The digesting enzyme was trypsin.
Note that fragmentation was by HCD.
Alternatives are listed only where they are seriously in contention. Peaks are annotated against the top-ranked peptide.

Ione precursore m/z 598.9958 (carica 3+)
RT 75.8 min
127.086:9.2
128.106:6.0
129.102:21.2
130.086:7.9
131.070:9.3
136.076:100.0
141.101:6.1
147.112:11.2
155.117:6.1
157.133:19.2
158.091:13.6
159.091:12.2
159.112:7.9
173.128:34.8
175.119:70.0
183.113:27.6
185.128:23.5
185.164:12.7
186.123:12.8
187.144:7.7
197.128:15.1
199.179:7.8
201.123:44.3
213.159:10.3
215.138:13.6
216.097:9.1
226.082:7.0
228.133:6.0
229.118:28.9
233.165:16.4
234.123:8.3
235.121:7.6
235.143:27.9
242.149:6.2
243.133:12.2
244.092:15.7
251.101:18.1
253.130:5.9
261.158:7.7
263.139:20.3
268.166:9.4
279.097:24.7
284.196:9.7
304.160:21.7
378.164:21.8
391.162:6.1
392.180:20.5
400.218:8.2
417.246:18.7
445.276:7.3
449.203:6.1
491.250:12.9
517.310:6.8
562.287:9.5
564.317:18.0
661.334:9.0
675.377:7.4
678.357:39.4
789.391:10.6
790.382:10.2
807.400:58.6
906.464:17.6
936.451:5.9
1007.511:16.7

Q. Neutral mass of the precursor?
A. 1793.966 Da = 3 × (m/z − 1.00728).

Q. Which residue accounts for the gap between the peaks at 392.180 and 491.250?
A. The step is 99.070; valine (V) has residue mass 99.068 and matches it.

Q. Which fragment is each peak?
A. 175.12: y1+ +R | 304.16: y2+ +E | 417.25: y3+ +L | 564.32: y4+ +F | 678.36: y5+ +N | 807.40: y6+ +E | 906.46: y7+ +V | 1007.51: y8+ +T | 229.12: b2+ +LD | 392.18: b3+ +Y | 491.25: b4+ +V | 675.38: b6+ +LA | 158.09: y1-NH3+ | 400.22: y3-NH3+ | 661.33: y5-NH3+ | 789.39: y6-H2O+ | 790.38: y6-NH3+ | 201.12: a2+ | 157.13: LA-CO internal | 185.13: LA internal | 185.16: VL-CO internal | 187.14: LT-CO internal | 197.13: LT-H2O internal | 213.16: VL internal | 215.14: LT internal | 216.10: EN-CO internal | 226.08: EN-H2O internal | 233.17: FL-CO internal | 235.14: YV-CO internal | 243.13: LE internal | 244.09: EN internal | 251.10: DY-CO internal | 261.16: FL internal | 263.14: YV internal | 279.10: DY internal | 284.20: VLA internal | 378.16: DYV internal | 391.16: ENF internal | 136.08: immonium Y

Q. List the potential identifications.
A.
1. LDYVLALTVENFLER (confidence 99%)